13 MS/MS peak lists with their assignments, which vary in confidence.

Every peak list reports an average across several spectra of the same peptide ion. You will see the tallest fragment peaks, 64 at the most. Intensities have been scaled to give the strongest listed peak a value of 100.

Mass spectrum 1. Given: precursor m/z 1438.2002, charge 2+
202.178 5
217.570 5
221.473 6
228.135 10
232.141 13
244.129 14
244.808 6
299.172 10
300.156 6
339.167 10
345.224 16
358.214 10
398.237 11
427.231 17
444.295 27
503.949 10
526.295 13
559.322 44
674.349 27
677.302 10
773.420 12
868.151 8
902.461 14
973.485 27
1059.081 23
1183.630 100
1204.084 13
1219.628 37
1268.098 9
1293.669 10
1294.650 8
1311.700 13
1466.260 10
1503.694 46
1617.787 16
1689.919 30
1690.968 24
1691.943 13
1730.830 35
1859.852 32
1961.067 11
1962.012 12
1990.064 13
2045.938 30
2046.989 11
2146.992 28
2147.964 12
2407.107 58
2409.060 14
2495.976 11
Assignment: VVAQGAPYTWENLC(diox)QPLAEVDDVLGR
Confidence: tentative, 55%
Other possibilities: VVAQGAPYTW(diox)ENLCQPLAEVDDVLGR - doubtful, 35%
The peaks do not settle the modification site.
Peak labels (top candidate): 232.141 -> y2+ | 299.172 -> internal-VAQ | 300.156 -> internal-AEV | 345.224 -> y3+ | 398.237 -> b4+ | 444.295 -> y4+ | 526.295 -> b6+ | 559.322 -> y5+ | 674.349 -> y6+ | 677.302 -> internal-PYTWE | 773.420 -> y7+ | 902.461 -> y8+ | 973.485 -> y9+ | 1183.630 -> y11+ | 1293.669 -> y12-H2O+ | 1294.650 -> y12-NH3+ | 1311.700 -> y12+

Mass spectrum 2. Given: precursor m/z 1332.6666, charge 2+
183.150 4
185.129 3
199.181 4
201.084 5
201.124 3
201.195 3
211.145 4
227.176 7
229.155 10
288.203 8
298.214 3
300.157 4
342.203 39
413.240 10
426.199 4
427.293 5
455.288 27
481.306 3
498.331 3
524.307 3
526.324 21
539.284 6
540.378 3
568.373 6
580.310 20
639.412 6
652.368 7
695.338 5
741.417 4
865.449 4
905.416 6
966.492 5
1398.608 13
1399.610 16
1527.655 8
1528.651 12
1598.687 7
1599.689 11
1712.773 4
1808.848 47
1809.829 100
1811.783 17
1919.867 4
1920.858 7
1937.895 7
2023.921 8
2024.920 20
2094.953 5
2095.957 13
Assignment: IDLLLASQPLAECCVETGIDYEIR
Confidence: fairly confident, 90%
Peak labels: 201.124 -> a2+ | 288.203 -> y2+ | 298.214 -> internal-LLA | 342.203 -> b3+ | 427.293 -> a4+ | 455.288 -> b4+ | 540.378 -> a5+ | 568.373 -> b5+ | 580.310 -> y4+ | 639.412 -> b6+ | 695.338 -> y5+ | 865.449 -> y7+ | 966.492 -> y8+

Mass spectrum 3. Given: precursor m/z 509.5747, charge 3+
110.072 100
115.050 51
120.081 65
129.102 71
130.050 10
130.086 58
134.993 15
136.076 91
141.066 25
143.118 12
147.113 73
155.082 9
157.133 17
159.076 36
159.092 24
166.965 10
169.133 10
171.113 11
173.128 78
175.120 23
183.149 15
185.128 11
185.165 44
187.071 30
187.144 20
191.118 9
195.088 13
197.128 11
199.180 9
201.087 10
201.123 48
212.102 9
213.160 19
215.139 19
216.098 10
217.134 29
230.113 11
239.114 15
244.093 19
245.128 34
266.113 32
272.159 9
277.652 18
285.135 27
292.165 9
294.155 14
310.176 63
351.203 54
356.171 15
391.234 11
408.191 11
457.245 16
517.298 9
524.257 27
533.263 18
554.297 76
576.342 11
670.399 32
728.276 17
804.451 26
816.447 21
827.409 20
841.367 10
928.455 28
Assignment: GGEAFHTGCIPFYK
Confidence: confident, 99%
Peak labels: 110.072 -> imm H | 115.050 -> b2+ | 120.081 -> imm F | 129.102 -> y1-H2O+ | 130.086 -> y1-NH3+ | 136.076 -> imm Y | 141.066 -> internal-TG-H2O | 147.113 -> y1+ | 159.076 -> internal-TG | 187.071 -> internal-GE | 201.087 -> internal-EA | 216.098 -> a3+ | 217.134 -> internal-PF-CO | 239.114 -> internal-HT | 244.093 -> b3+ | 245.128 -> internal-PF | 277.652 -> y4++ | 285.135 -> internal-FH | 292.165 -> y2-H2O+ | 310.176 -> y2+ | 356.171 -> internal-AFH | 408.191 -> internal-PFY | 457.245 -> y3+ | 524.257 -> y9-H2O++ | 533.263 -> y9++ | 554.297 -> y4+ | 827.409 -> y7+ | 928.455 -> y8+

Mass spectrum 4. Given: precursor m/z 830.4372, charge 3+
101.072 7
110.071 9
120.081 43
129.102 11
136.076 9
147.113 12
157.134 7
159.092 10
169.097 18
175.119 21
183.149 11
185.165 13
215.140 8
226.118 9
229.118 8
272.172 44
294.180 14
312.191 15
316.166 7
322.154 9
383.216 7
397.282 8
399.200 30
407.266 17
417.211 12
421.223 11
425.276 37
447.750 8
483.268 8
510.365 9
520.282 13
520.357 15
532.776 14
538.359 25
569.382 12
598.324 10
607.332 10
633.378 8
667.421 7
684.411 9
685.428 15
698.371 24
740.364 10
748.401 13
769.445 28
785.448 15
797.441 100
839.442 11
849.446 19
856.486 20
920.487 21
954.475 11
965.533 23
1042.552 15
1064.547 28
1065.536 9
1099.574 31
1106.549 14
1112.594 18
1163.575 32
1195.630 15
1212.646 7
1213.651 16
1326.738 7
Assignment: (cam)-LRGWQVPAFTLGGEATDIVVM(ox)R
Confidence: confident, 99%
Peak labels: 101.072 -> imm Q | 120.081 -> imm F | 159.092 -> imm W | 169.097 -> internal-PA | 175.119 -> y1+ | 215.140 -> internal-TL | 229.118 -> internal-DI | 316.166 -> internal-PAF | 322.154 -> y2+ | 417.211 -> internal-PAFT | 421.223 -> y3+ | 447.750 -> b7++ | 483.268 -> b8++ | 569.382 -> y5-CH4SO+ | 598.324 -> b10-H2O++ | 607.332 -> b10++ | 633.378 -> y5+ | 684.411 -> y6-CH4SO+ | 698.371 -> b5+ | 748.401 -> y6+ | 769.445 -> a6+ | 785.448 -> y7-CH4SO+ | 797.441 -> b6+ | 849.446 -> y7+ | 856.486 -> y8-CH4SO+ | 920.487 -> y8+ | 965.533 -> b8+ | 1042.552 -> y10-CH4SO+ | 1099.574 -> y11-CH4SO+ | 1106.549 -> y10+ | 1112.594 -> b9+ | 1163.575 -> y11+ | 1195.630 -> b10-H2O+ | 1212.646 -> y12-CH4SO+ | 1213.651 -> b10+ | 1326.738 -> b11+

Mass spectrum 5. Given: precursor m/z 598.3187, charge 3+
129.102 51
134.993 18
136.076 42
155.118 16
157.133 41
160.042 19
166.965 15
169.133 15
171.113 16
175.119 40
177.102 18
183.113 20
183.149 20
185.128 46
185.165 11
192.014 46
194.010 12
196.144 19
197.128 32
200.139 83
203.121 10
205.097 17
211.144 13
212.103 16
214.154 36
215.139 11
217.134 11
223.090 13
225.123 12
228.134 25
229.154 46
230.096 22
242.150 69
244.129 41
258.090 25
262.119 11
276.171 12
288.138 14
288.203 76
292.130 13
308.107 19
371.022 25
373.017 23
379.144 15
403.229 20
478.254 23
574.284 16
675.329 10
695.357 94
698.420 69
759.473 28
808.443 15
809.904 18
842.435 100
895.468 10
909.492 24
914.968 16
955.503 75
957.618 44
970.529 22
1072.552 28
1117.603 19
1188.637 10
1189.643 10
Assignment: IACFGLAFKPNIDDLR
Confidence: confident, 99%
Peak labels: 157.133 -> a2+ | 175.119 -> y1+ | 185.128 -> b2+ | 242.150 -> internal-GLA | 288.138 -> b3+ | 288.203 -> y2+ | 308.107 -> internal-CFG | 379.144 -> internal-ACFG | 403.229 -> y3+ | 842.435 -> y7+ | 970.529 -> y8+ | 1117.603 -> y9+ | 1188.637 -> y10+ | 1189.643 -> y10+ isotope

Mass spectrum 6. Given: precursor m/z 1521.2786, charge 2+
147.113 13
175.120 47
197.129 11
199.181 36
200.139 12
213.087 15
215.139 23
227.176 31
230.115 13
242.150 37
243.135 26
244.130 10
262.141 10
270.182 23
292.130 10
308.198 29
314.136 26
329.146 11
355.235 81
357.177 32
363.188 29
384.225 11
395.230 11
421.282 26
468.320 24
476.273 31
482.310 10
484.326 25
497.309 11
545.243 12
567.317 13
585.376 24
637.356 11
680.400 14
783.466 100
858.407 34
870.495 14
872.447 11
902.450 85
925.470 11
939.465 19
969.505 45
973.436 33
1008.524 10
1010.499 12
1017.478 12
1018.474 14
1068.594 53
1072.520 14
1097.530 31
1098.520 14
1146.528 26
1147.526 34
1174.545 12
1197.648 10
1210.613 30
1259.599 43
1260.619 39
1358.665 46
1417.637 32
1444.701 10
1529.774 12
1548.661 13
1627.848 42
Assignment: GVLNLQSNM(ox)PDTKPGLYEPTSPPIITDK
Confidence: fairly confident, 85%
Peak labels: 147.113 -> y1+ | 244.130 -> y2-H2O+ | 262.141 -> y2+ | 270.182 -> b3+ | 308.198 -> internal-PPI | 314.136 -> internal-PDT | 363.188 -> y3+ | 384.225 -> b4+ | 395.230 -> internal-SPPI | 421.282 -> internal-PPII | 476.273 -> y4+ | 497.309 -> b5+ | 637.356 -> internal-PPIITD | 783.466 -> y7+ | 870.495 -> y8+ | 1068.594 -> y10+ | 1197.648 -> y11+ | 1627.848 -> y15+

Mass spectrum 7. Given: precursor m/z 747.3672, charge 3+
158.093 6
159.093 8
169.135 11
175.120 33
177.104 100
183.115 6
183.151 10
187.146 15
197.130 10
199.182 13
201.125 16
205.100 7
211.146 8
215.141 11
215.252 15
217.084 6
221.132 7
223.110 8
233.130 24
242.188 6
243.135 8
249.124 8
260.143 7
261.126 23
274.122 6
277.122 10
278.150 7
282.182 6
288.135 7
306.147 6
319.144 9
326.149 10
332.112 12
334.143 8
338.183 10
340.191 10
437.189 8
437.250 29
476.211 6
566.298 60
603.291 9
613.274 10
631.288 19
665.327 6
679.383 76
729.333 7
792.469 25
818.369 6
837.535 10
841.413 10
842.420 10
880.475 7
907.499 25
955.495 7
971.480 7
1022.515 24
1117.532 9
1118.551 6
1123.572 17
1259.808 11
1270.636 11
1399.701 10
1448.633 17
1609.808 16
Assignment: (cam)-FTTSHPIEFTDDIIEVYR
Confidence: confident, 98%
Peak labels: 158.093 -> y1-NH3+ | 175.120 -> y1+ | 177.104 -> a1+ | 183.151 -> internal-PI-CO | 205.100 -> b1+ | 211.146 -> internal-PI | 215.141 -> internal-IE-CO | 217.084 -> internal-TD | 221.132 -> internal-FT-CO | 243.135 -> internal-IE | 249.124 -> internal-FT | 277.122 -> internal-EF | 278.150 -> a2+ | 288.135 -> b2-H2O+ | 306.147 -> b2+ | 326.149 -> internal-TSH | 332.112 -> internal-TDD | 338.183 -> y2+ | 340.191 -> y5++ | 437.250 -> y3+ | 476.211 -> b4-H2O+ | 566.298 -> y4+ | 603.291 -> a5+ | 613.274 -> b5-H2O+ | 631.288 -> b5+ | 679.383 -> y5+ | 792.469 -> y6+ | 841.413 -> b7+ | 842.420 -> b7+ isotope | 907.499 -> y7+ | 1022.515 -> y8+ | 1117.532 -> b9+ | 1118.551 -> b9+ isotope | 1123.572 -> y9+ | 1270.636 -> y10+ | 1399.701 -> y11+ | 1448.633 -> b12+ | 1609.808 -> y13+

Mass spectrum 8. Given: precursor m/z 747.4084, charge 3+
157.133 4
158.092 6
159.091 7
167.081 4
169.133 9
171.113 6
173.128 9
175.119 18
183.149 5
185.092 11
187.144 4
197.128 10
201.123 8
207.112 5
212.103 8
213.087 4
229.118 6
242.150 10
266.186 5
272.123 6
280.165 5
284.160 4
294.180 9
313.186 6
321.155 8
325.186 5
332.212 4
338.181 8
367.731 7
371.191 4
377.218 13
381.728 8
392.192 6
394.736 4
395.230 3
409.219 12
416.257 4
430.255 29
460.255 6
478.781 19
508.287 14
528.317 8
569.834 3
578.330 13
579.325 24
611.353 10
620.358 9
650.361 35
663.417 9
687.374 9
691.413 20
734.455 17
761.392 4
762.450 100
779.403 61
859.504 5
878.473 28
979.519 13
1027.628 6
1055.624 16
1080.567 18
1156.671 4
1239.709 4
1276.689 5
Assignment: (cam)-AIVMPNLAPPVTTVEAAVAYR
Confidence: fairly confident, 90%
Other possibilities: AIVM(cam)PNLAPPVTTVEAAVAYR - doubtful, 10%
The peaks do not settle the modification site.
Peak labels (top candidate): 158.092 -> y1-NH3+ | 175.119 -> y1+ | 242.150 -> b2+ | 272.123 -> internal-EAA | 294.180 -> internal-PPV | 313.186 -> internal-AAVA | 321.155 -> y2-NH3+ | 325.186 -> internal-PNL | 338.181 -> y2+ | 371.191 -> internal-VEAA | 392.192 -> y3-NH3+ | 395.230 -> internal-PPVT | 409.219 -> y3+ | 508.287 -> y4+ | 579.325 -> y5+ | 650.361 -> y6+ | 687.374 -> y13++ | 761.392 -> y7-H2O+ | 779.403 -> y7+ | 878.473 -> y8+ | 979.519 -> y9+ | 1080.567 -> y10+ | 1276.689 -> y12+

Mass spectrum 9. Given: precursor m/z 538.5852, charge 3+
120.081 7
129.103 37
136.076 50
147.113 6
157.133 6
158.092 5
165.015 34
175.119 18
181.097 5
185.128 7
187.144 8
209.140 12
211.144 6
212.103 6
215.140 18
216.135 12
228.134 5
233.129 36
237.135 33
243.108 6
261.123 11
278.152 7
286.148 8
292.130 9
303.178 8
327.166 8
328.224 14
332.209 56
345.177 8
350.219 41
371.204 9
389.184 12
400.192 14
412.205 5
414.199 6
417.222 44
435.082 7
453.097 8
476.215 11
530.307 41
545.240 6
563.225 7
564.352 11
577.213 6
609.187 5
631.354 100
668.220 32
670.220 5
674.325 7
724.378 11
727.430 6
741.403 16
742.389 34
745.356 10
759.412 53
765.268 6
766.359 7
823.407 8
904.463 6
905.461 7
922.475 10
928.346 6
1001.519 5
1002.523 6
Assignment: SKEM(ox)CPYQTLNQR
Confidence: fairly confident, 95%
Peak labels: 136.076 -> imm Y | 158.092 -> y1-NH3+ | 175.119 -> y1+ | 187.144 -> internal-TL-CO | 215.140 -> internal-TL | 216.135 -> b2+ | 228.134 -> internal-LN | 233.129 -> internal-PY-CO | 243.108 -> internal-NQ | 261.123 -> internal-PY | 286.148 -> y2-NH3+ | 292.130 -> internal-YQ | 303.178 -> y2+ | 327.166 -> b3-H2O+ | 345.177 -> b3+ | 371.204 -> y6-H2O++ | 389.184 -> internal-PYQ | 400.192 -> y3-NH3+ | 417.222 -> y3+ | 530.307 -> y4+ | 577.213 -> b5-H2O+ | 631.354 -> y5+ | 741.403 -> y6-H2O+ | 742.389 -> y6-NH3+ | 759.412 -> y6+ | 904.463 -> y7-H2O+ | 905.461 -> y7-H2O+ isotope | 922.475 -> y7+ | 1001.519 -> y8-H2O+ | 1002.523 -> y8-H2O+ isotope

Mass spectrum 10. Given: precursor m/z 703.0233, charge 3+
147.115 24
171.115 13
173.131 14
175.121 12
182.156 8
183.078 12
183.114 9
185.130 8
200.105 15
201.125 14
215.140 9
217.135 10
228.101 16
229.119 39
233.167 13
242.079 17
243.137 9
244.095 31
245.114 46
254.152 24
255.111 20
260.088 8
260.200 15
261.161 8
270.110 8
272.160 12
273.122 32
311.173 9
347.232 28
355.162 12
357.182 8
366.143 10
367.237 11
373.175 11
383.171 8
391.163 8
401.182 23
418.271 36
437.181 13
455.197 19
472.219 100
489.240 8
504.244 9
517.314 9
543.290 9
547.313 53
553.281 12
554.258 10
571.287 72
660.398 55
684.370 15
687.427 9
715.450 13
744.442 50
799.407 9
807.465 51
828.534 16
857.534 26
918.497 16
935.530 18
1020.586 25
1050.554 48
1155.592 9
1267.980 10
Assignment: (cm)-NTQAVLDGSLDQFIEASLK
Confidence: confident, 99%
Peak labels: 147.115 -> y1+ | 201.125 -> y4-NH3++ | 242.079 -> internal-DGS-H2O | 254.152 -> internal-ASL-H2O | 260.088 -> internal-DGS | 260.200 -> y2+ | 272.160 -> internal-ASL | 347.232 -> y3+ | 357.182 -> internal-LDQ | 373.175 -> internal-LDGS | 391.163 -> internal-DQF | 418.271 -> y4+ | 455.197 -> b4-H2O+ | 504.244 -> internal-LDQF | 547.313 -> y5+ | 554.258 -> b5-H2O+ | 660.398 -> y6+ | 807.465 -> y7+ | 918.497 -> y8-NH3+ | 935.530 -> y8+ | 1050.554 -> y9+

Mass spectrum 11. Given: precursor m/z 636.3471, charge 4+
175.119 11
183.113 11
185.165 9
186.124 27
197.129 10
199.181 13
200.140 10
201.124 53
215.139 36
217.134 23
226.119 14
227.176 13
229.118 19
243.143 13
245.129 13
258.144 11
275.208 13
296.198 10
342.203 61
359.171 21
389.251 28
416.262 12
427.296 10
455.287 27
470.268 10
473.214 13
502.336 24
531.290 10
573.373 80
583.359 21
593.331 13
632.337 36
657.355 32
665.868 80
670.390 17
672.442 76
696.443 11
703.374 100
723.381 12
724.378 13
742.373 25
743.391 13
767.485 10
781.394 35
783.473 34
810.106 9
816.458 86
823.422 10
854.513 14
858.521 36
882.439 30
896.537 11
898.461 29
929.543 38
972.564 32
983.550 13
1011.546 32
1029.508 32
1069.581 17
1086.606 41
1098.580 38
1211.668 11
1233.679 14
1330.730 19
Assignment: ISLGVK(cm)QLAEDPFNNWVALNKK
Confidence: confident, 99%
Peak labels: 183.113 -> b2-H2O+ | 201.124 -> b2+ | 258.144 -> internal-SLG | 275.208 -> y2+ | 296.198 -> b3-H2O+ | 359.171 -> internal-PFN | 389.251 -> y3+ | 473.214 -> internal-PFNN | 502.336 -> y4+ | 573.373 -> y5+ | 657.355 -> y11-NH3++ | 665.868 -> y11++ | 672.442 -> y6+ | 723.381 -> y12++ | 823.422 -> y14++ | 858.521 -> y7+ | 972.564 -> y8+ | 1069.581 -> y9-NH3+ | 1086.606 -> y9+ | 1233.679 -> y10+ | 1330.730 -> y11+

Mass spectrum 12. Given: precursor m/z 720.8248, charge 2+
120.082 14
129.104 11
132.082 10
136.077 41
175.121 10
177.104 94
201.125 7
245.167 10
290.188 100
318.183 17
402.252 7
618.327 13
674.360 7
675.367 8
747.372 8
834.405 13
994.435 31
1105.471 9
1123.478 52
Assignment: (cam)-FLEC(cam)SESELNR
Confidence: confident, 99%
Peak labels: 120.082 -> imm F | 175.121 -> y1+ | 177.104 -> a1+ | 290.188 -> a2+ | 318.183 -> b2+ | 402.252 -> y3+ | 618.327 -> y5+ | 747.372 -> y6+ | 834.405 -> y7+ | 994.435 -> y8+ | 1105.471 -> y9-H2O+ | 1123.478 -> y9+

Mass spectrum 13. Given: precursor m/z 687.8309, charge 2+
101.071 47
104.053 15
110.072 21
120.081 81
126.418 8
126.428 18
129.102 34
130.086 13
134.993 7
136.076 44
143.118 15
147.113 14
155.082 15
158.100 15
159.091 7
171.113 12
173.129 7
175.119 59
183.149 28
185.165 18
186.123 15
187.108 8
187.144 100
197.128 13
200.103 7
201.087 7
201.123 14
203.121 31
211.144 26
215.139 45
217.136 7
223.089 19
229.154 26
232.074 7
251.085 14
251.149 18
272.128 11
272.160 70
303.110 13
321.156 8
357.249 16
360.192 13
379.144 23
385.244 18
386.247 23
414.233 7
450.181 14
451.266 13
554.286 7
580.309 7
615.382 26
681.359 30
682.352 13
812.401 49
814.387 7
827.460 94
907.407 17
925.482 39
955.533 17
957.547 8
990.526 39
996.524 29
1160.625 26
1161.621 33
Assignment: FCQALMTELYR
Confidence: confident, 99%
Peak labels: 101.071 -> imm Q | 104.053 -> imm M | 120.081 -> imm F | 136.076 -> imm Y | 175.119 -> y1+ | 223.089 -> a2+ | 251.085 -> b2+ | 303.110 -> internal-CQA | 321.156 -> y2-NH3+ | 379.144 -> b3+ | 450.181 -> b4+ | 451.266 -> y3+ | 554.286 -> y9-NH3++ | 580.309 -> y4+ | 681.359 -> y5+ | 682.352 -> y5+ isotope | 812.401 -> y6+ | 925.482 -> y7+ | 996.524 -> y8+

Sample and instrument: Taxon: Escherichia coli. Fragmentation was done with HCD.